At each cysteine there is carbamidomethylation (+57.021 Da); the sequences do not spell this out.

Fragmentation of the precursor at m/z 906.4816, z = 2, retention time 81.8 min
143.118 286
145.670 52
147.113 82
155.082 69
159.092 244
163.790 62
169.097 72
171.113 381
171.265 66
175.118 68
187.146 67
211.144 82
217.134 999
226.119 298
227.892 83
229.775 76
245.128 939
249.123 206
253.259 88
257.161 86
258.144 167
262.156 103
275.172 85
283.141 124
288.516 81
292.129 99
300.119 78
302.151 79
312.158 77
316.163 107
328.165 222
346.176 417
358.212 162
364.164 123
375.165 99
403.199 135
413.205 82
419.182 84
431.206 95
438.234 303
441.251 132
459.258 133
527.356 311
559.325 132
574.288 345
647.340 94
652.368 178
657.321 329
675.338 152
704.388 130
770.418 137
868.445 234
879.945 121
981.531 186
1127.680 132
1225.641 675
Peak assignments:
m/z 143.118: a2+
m/z 147.113: y1+
m/z 171.113: b2+
m/z 257.161: y2-H2O+
m/z 258.144: y2-NH3+
m/z 275.172: y2+
m/z 328.165: internal-PFT-H2O
m/z 346.176: internal-PFT
m/z 358.212: internal-PFL
m/z 438.234: y3+
m/z 459.258: internal-TPFL
m/z 574.288: internal-PFLTD
m/z 652.368: y5+
m/z 675.338: internal-PFLTDT
m/z 868.445: y7+
m/z 981.531: y8+
m/z 1225.641: y10+
Top hit: GLAPFTPFLTDTIYQK 99%
Elemental formula: C87H130N18O24
Calculated monoisotopic mass: 1810.9505 Da
Precursor mass error: -1.0 ppm
Cleavages seen: 8 of 15
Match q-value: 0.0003
Organism: Madurella mycetomatis
Neutral mass: 1810.949 Da
Residues the ladder does not order: G1-L2, A3-T6, P7-F8, T10-D11, T12-I13

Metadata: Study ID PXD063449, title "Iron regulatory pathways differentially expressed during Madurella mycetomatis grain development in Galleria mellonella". The sample derives from Madurella mycetomatis. Conditions of this sample: strain: MM55; material: mycelia; treatment: iron limitation; time: 7 days; medium: iron-deplete yeast nitrogen base with glucose and glutamine, pH 6.5; extract: SDS lysate, FASP tryptic digest. Enzymatic digestion was performed using trypsin. The fragmentation method was HCD, and the measurements were made on Q Exactive.